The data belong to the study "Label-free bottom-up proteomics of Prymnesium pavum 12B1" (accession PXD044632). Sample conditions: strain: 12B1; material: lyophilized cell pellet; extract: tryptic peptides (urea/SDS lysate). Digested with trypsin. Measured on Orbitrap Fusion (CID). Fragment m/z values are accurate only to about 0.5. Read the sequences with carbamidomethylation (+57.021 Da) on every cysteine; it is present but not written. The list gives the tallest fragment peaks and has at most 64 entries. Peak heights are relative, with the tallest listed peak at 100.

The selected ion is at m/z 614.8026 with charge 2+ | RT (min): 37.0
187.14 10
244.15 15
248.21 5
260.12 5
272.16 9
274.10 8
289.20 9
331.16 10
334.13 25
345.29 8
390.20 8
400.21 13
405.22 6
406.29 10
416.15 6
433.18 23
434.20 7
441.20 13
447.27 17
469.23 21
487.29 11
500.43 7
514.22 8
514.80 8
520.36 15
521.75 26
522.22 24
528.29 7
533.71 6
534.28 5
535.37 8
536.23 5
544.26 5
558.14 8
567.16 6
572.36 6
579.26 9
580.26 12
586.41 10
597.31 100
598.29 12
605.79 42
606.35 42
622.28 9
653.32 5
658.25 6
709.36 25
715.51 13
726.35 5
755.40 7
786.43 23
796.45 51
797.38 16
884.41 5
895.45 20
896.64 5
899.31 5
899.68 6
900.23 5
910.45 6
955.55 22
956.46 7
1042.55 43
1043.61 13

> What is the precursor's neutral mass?
Evaluating 2 × (m/z − 1.00728) gives 1227.591 Da.

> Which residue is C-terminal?
Lysine, K.

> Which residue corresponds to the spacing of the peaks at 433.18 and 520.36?
They sit 87.18 apart, and that matches serine (S) (residue mass 87.03).

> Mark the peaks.
248.21 -> y2 +TK; 406.29 -> y4 +SA; 535.37 -> y5 +E; 622.28 -> y6 +S; 709.36 -> y7 +S; 796.45 -> y8 +S; 895.45 -> y9 +V; 1042.55 -> y10 +F; 521.75 -> y10^2; 187.14 -> b2 +SV; 334.13 -> b3 +F; 433.18 -> b4 +V; 520.36 -> b5 +S; 910.45 -> b9; 405.22 -> a4; 605.79 -> parent-18^2; 434.20 -> b4 iso1; 797.38 -> y8 iso1; 896.64 -> y9 iso1; 1043.61 -> y10 iso1

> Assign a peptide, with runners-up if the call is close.
SVFVSSSESATK
Assignment confidence: confident
Not ruled out: n/a

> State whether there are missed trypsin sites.
None were missed.

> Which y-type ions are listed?
y2, y4, y5, y6, y7, y8, y9 and y10.

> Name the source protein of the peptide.
inorganic diphosphatase (AB1Y20_002142, A0AB34JAU1), residues 279 to 290.

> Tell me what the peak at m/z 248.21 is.
For m/z 248.21, the assignment is y2: the last 2 residues (TK), charge 1+.